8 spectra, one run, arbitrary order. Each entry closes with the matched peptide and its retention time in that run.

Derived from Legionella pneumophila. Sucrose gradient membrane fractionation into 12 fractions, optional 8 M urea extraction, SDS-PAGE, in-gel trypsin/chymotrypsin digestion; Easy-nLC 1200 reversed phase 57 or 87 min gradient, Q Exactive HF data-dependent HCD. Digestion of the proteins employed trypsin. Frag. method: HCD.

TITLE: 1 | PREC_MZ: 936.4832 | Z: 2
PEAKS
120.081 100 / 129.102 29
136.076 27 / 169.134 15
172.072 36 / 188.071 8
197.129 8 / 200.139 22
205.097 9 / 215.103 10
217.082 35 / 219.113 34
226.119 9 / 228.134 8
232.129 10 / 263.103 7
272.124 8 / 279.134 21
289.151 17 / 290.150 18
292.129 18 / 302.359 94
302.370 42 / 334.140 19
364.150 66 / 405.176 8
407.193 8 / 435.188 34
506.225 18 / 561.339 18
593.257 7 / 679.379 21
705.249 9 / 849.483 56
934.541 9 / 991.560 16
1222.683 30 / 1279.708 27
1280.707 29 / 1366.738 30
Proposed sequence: TDFAASGPYIGLKYVGNV, probability 99%
Ion assignments: 120.081 -> F immonium, 136.076 -> Y immonium, 172.072 -> internal-GN, 215.103 -> y2-NH3, 217.082 -> b2, 219.113 -> internal-FA, 232.129 -> y2, 263.103 -> internal-DF, 272.124 -> y3-NH3, 289.151 -> y3, 290.150 -> internal-FAA, 334.140 -> internal-DFA, 364.150 -> b3, 405.176 -> internal-DFAA, 407.193 -> a4, 435.188 -> b4, 506.225 -> b5, 593.257 -> b6, 679.379 -> y6, 849.483 -> y8, 1222.683 -> y11, 1279.708 -> y12, 1280.707 -> y12 M+1, 1366.738 -> y13
Eluted at 43.6 min

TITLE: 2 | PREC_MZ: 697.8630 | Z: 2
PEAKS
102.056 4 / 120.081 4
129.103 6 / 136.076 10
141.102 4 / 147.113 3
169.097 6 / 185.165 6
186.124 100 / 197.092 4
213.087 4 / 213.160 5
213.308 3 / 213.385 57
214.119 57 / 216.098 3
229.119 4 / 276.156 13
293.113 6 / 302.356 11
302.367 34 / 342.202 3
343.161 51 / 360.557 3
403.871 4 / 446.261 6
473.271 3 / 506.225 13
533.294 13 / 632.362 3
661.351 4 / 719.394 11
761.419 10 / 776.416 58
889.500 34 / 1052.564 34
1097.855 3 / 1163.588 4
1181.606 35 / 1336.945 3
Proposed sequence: NVEYIGSVSGIEK, probability 99%
Ion assignments: 102.056 -> E immonium, 129.103 -> y1-H2O, 136.076 -> Y immonium, 147.113 -> y1, 186.124 -> a2, 197.092 -> b2-NH3, 214.119 -> b2, 229.119 -> internal-VE, 276.156 -> y2, 293.113 -> internal-EY, 343.161 -> b3, 446.261 -> y4, 506.225 -> b4, 533.294 -> y5, 632.362 -> y6, 719.394 -> y7, 776.416 -> y8, 889.500 -> y9, 1052.564 -> y10, 1163.588 -> y11-H2O, 1181.606 -> y11
Eluted at 28.1 min

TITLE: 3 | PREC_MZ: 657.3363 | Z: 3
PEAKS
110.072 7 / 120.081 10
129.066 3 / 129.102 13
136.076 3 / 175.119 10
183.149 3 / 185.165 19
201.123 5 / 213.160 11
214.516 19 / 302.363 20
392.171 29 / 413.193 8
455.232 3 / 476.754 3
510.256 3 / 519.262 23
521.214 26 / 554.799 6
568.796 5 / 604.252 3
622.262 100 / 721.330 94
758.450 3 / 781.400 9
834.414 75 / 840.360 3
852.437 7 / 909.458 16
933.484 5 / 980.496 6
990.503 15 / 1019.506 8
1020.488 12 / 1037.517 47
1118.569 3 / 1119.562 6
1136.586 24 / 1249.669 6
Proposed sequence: QFHPTGIAGAGVLVTEGC(cam)R, probability 99%
Ion assignments: 110.072 -> H immonium, 120.081 -> F immonium, 129.066 -> internal-AG, 175.119 -> y1, 185.165 -> internal-VL-CO, 201.123 -> internal-VT, 213.160 -> internal-VL, 392.171 -> y3, 413.193 -> b3, 455.232 -> b9++, 510.256 -> b11-H2O++, 519.262 -> b11++, 521.214 -> y4, 568.796 -> b12++, 604.252 -> y5-H2O, 622.262 -> y5, 721.330 -> y6, 781.400 -> b7, 834.414 -> y7, 852.437 -> b8, 909.458 -> b9, 933.484 -> y8, 980.496 -> b10, 990.503 -> y9, 1019.506 -> b11-H2O, 1020.488 -> b11-NH3, 1037.517 -> b11, 1118.569 -> y11, 1119.562 -> b12-NH3, 1136.586 -> b12, 1249.669 -> b13
Eluted at 31.7 min

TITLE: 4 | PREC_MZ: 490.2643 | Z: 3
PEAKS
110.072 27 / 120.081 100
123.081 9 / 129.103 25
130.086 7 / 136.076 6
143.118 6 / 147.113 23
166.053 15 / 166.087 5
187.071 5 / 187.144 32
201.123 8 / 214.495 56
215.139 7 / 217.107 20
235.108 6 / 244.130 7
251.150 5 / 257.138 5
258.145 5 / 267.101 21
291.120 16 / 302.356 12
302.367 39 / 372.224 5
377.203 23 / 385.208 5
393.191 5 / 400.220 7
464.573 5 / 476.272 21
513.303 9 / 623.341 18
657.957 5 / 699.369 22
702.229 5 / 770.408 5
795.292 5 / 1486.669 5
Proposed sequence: KDGVIADFFVTEK, probability 90%
Ion assignments: 120.081 -> F immonium, 129.103 -> y1-H2O, 130.086 -> y1-NH3, 147.113 -> y1, 187.071 -> internal-AD, 201.123 -> internal-VT, 244.130 -> b2, 258.145 -> y2-H2O, 372.224 -> a4, 377.203 -> y3, 385.208 -> internal-DGVI, 400.220 -> b4, 476.272 -> y4, 513.303 -> b5, 623.341 -> y5, 699.369 -> b7, 770.408 -> y6
Eluted at 38.8 min

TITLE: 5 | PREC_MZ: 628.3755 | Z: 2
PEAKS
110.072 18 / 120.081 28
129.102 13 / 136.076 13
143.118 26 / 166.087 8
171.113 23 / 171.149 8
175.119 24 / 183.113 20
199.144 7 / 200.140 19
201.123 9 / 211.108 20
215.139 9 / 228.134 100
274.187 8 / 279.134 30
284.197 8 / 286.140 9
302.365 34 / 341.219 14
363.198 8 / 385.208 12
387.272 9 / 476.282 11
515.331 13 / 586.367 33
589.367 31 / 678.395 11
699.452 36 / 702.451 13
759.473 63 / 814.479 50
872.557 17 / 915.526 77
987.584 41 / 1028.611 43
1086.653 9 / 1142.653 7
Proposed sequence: LNLTDLAQLVR, probability 99%
Ion assignments: 175.119 -> y1, 200.140 -> a2, 211.108 -> b2-NH3, 215.139 -> internal-LT, 228.134 -> b2, 274.187 -> y2, 341.219 -> b3, 387.272 -> y3, 515.331 -> y4, 586.367 -> y5, 699.452 -> y6, 814.479 -> y7, 915.526 -> y8, 1028.611 -> y9, 1142.653 -> y10
Eluted at 49.6 min

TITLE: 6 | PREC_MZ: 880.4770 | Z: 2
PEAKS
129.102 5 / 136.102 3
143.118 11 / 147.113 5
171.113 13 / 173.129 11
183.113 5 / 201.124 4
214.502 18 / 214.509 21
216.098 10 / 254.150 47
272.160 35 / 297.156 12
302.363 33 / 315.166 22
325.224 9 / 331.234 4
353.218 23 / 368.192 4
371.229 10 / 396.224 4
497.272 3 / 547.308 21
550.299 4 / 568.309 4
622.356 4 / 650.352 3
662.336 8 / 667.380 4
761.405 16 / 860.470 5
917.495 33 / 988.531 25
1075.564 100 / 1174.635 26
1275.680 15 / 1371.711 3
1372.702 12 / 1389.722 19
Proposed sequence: GITVNTVSAGVVDTDALK, probability 99%
Ion assignments: 129.102 -> y1-H2O, 143.118 -> a2, 147.113 -> y1, 171.113 -> b2, 173.129 -> internal-TV-CO, 183.113 -> internal-TV-H2O, 201.124 -> internal-TV, 216.098 -> internal-NT, 254.150 -> b3-H2O, 272.160 -> b3, 297.156 -> internal-TVN-H2O, 315.166 -> internal-TVN, 331.234 -> y3, 353.218 -> b4-H2O, 371.229 -> b4, 547.308 -> y5, 568.309 -> b6-H2O, 662.336 -> y6, 667.380 -> b7-H2O, 761.405 -> y7, 860.470 -> y8, 917.495 -> y9, 988.531 -> y10, 1075.564 -> y11, 1174.635 -> y12, 1275.680 -> y13, 1371.711 -> y14-H2O, 1372.702 -> y14-NH3, 1389.722 -> y14
Eluted at 34.4 min

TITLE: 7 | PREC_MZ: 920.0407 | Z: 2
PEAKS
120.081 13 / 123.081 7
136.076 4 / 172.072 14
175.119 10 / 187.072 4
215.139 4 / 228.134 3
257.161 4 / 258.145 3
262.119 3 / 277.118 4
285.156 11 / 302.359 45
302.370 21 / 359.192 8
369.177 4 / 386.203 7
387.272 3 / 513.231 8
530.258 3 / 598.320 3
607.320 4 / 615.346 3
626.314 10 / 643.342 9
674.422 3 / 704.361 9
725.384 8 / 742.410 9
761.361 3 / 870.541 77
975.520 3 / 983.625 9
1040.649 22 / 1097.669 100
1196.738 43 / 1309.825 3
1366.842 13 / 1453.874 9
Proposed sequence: GNITSGLVGGIPVTSVIVR, probability 98%
Ion assignments: 172.072 -> b2, 175.119 -> y1, 215.139 -> internal-IT, 228.134 -> internal-NI, 257.161 -> a3, 258.145 -> internal-SGL, 285.156 -> b3, 359.192 -> internal-ITSG, 369.177 -> b4-NH3, 386.203 -> b4, 387.272 -> y3, 513.231 -> b6-NH3, 530.258 -> b6, 615.346 -> a7, 626.314 -> b7-NH3, 643.342 -> b7, 674.422 -> y6, 725.384 -> b8-NH3, 742.410 -> b8, 870.541 -> y8, 983.625 -> y9, 1040.649 -> y10, 1097.669 -> y11, 1196.738 -> y12, 1309.825 -> y13, 1366.842 -> y14, 1453.874 -> y15
Eluted at 45.6 min

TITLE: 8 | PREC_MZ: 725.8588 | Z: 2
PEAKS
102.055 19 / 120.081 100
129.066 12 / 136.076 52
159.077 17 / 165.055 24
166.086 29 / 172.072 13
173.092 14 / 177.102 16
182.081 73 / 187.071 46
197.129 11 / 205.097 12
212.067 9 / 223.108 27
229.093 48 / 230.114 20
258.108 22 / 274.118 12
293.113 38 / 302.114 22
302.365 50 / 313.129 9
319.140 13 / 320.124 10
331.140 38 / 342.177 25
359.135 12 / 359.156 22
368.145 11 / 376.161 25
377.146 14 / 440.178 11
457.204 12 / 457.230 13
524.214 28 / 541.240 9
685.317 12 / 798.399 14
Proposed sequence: NNIDVELLTAGEY, probability 99%
Ion assignments: 102.055 -> E immonium, 136.076 -> Y immonium, 182.081 -> y1, 212.067 -> b2-NH3, 229.093 -> b2, 230.114 -> internal-TAG, 258.108 -> internal-AGE, 293.113 -> y2-H2O, 342.177 -> b3, 359.156 -> internal-TAGE, 368.145 -> y3, 440.178 -> b4-NH3, 457.204 -> b4, 457.230 -> internal-IDVE, 685.317 -> b6, 798.399 -> b7
Eluted at 45.7 min